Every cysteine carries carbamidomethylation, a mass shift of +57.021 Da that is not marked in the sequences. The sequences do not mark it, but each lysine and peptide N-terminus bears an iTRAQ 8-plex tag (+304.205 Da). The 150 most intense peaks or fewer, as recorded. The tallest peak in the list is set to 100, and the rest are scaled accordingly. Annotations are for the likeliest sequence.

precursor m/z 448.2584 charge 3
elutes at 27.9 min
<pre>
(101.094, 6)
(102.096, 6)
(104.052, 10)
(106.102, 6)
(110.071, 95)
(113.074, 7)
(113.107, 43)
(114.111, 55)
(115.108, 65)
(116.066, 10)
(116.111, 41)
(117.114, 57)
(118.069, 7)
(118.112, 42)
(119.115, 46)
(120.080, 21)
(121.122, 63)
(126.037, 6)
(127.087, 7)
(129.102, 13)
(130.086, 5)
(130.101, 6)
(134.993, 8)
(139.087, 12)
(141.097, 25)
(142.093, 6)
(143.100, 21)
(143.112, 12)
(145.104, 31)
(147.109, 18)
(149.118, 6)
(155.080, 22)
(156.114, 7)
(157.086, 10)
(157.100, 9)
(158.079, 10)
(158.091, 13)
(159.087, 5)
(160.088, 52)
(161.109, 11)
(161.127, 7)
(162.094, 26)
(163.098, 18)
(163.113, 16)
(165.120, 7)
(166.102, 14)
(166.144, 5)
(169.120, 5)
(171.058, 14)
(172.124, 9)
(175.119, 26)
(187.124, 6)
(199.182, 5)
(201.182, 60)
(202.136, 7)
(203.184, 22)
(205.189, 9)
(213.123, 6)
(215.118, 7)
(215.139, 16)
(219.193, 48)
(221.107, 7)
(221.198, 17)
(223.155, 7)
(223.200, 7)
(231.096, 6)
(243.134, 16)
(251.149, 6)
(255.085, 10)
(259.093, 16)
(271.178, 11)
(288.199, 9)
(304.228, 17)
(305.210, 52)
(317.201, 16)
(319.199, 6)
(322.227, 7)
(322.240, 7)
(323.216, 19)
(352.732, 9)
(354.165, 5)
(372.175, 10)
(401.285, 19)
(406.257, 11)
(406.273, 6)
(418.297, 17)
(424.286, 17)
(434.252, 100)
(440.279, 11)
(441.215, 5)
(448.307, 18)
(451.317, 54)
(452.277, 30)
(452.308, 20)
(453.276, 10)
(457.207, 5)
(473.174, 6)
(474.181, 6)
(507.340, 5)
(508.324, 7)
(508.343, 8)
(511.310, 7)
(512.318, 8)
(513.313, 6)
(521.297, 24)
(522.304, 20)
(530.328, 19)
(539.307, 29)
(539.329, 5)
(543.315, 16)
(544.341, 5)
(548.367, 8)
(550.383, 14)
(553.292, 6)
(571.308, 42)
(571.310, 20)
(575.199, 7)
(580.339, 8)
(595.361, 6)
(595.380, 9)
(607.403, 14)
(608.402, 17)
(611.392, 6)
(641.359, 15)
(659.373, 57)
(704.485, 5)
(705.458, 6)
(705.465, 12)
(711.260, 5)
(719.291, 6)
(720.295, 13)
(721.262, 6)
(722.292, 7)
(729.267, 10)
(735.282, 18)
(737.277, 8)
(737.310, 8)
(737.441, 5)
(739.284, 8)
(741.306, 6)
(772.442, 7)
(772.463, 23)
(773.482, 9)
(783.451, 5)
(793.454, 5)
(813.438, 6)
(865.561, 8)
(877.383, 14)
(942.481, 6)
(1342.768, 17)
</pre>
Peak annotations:
175.119: y1
288.199: y2
401.285: y3
530.328: y4
659.373: y5
772.463: y6
434.252: b1
571.310: b2
813.438: b4
942.481: b5
158.091: y1-NH3
271.178: y2-NH3
512.318: y4-H2O
641.359: y5-H2O
553.292: b2-H2O
406.257: a1
543.315: a2
354.165: internal IEE-H2O
372.175: internal IEE
110.071: Imm-H
305.210: intact tag
113.107: reporter
114.111: reporter
115.108: reporter
116.111: reporter
117.114: reporter
118.112: reporter
119.115: reporter
121.122: reporter
Putative peptide: EHIEELLR (almost certain)
Modified residues: only the fixed ones
Chemical formula: C52[13C]7H99N16[15N]O18
Share of listed intensity explained: 39%
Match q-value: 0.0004
From protein: COP9 signalosome complex subunit 2 (Cops2, P61202)
Protein positions: 345-352
Organism: Mus musculus
Precursor neutral mass: 1341.753 Da

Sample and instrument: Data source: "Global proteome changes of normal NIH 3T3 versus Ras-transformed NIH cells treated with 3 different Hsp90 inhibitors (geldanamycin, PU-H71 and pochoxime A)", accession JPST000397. Sampled organism(s): Mus musculus. The sample: material: cultured fibroblast cells; time: 24 h treatment; medium: DMEM with 10% fetal bovine serum; mixed in run: normal NIH-3T3 and Ras-transformed NIH-3T3 cells treated with vehicle (DMSO), geldanamycin, PU-H71 or pochoxime A. Cleavage enzyme: trypsin. Acquired on TripleTOF 5600.